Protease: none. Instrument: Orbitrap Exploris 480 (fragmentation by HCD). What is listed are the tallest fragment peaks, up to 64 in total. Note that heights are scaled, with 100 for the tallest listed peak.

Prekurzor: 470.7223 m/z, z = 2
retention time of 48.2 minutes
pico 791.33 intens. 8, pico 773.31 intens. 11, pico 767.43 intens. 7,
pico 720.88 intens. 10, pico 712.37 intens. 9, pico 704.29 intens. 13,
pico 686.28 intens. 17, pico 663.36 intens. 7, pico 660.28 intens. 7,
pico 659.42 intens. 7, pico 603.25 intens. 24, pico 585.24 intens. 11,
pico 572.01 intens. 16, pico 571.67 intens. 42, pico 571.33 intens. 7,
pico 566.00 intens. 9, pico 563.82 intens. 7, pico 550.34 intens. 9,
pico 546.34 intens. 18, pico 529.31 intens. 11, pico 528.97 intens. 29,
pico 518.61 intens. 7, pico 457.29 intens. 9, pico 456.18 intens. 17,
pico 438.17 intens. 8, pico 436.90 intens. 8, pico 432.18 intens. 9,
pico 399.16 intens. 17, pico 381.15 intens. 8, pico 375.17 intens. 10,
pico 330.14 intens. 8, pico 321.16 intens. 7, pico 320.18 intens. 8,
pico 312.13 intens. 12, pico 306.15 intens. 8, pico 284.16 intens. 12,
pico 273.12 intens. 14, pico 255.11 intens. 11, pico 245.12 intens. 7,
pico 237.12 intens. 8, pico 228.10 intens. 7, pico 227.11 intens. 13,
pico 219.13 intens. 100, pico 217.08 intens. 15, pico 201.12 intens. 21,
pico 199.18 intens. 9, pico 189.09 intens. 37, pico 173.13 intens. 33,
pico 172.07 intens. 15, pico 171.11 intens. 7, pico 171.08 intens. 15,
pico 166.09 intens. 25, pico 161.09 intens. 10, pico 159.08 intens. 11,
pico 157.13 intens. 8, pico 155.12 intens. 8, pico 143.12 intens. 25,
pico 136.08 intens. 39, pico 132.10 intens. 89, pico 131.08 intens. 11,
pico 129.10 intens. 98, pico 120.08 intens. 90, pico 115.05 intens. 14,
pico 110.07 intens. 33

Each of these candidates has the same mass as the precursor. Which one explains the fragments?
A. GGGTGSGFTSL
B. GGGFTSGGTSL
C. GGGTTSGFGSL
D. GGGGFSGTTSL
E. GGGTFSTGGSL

Result: A, GGGTGSGFTSL.

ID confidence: 0.99
Assigned peaks: b2 115.05, immonium F 120.08, y1 132.10, b3 172.07, y2-H2O 201.12, y2 219.13, a4 245.12, b4-H2O 255.11, b4 273.12, int GFT 306.15, b5-H2O 312.13, y3 320.18, b5 330.14, b6-H2O 399.16, b7-H2O 456.18, b8-H2O 603.25, b10-H2O 791.33